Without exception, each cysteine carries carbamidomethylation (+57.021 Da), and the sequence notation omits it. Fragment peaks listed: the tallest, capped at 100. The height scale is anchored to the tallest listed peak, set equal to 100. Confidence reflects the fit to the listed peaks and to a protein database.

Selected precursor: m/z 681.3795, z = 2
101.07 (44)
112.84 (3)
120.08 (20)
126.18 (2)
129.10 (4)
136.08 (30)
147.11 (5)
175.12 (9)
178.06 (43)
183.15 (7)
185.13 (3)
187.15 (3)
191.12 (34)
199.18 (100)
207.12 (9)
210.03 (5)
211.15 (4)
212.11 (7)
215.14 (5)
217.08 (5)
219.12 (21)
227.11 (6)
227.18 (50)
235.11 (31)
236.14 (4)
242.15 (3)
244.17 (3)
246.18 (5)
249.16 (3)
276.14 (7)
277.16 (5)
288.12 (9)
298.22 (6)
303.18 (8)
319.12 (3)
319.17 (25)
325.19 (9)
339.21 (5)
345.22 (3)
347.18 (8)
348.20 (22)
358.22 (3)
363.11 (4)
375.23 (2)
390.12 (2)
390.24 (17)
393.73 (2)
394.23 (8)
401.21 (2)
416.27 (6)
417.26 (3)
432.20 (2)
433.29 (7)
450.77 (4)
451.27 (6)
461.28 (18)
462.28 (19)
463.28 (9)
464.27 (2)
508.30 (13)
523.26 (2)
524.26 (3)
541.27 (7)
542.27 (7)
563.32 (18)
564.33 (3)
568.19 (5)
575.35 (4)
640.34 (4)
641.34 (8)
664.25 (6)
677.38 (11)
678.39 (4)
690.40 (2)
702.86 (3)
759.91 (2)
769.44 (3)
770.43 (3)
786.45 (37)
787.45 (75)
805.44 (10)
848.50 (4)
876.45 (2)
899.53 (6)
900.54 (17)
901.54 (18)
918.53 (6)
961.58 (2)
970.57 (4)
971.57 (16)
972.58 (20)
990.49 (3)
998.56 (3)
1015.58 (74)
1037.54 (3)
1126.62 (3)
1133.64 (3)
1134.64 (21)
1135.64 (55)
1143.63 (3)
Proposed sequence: AFQPLQNFLQR
ID confidence: near certain
Mods: none
Elemental formula: C63H96N18O16
Calculated mass: 1360.7252 Da
Precursor mass error: +14.1 ppm
Share of listed intensity explained: 23%
Cleavages seen: 8 of 10
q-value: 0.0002
Measured neutral mass: 1360.744 Da
Interpreted peaks: 175.12 = y1 | 303.18 = y2 | 416.27 = y3 | 677.38 = y5 | 805.44 = y6 | 918.53 = y7 | 1015.58 = y8 | 508.30 = y8 2+ | 1143.63 = y9 | 219.12 = b2 | 347.18 = b3 | 998.56 = y8-NH3 | 1126.62 = y9-NH3 | 191.12 = a2 | 339.21 = internal-QPL | 101.07 = Q immonium | 120.08 = F immonium
Another precursor seems to contribute: LIYALPNLSEVK (2+, m/z 680.41): 147.11 = y1 | 227.18 = b2 | 246.18 = y2 | 375.23 = y3 | 390.24 = b3 | 461.28 = b4 | 575.35 = y5 | 786.45 = y7 | 899.53 = y8 | 970.57 = y9 | 1133.64 = y10

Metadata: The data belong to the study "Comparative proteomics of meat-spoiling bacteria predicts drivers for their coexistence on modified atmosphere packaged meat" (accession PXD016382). Sample conditions: material: bacterial cells; medium: meat simulation medium; time: exponential growth phase. Proteins were cut into peptides with trypsin. Mass spectrometer Q Exactive HF-X, fragmentation HCD.